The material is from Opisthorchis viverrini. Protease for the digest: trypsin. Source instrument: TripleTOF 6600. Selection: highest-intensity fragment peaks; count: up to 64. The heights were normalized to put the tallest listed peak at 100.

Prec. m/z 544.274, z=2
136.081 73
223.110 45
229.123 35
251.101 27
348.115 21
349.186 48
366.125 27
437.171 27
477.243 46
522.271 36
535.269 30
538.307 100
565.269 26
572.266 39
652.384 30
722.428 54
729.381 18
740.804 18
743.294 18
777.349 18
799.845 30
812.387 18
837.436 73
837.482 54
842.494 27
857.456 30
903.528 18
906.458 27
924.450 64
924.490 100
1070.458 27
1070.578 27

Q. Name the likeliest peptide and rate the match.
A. YSDAIYVTR - 99%

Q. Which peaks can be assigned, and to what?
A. 136.08: a1; 223.11: a2; 251.10: b2; 348.12: b3-18; 366.13: b3; 437.17: b4; 535.27: precursor-18(2+); 538.31: y4; 722.43: y6; 812.39: b7; 837.44: y7; 906.46: y8-18; 924.49: y8

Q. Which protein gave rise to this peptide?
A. EGF-like domain-containing protein (T265_06943, A0A074ZER3), residues 295 to 303 (shared; other genes: 1).

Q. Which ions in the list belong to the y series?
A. y4, y6, y7 and y8.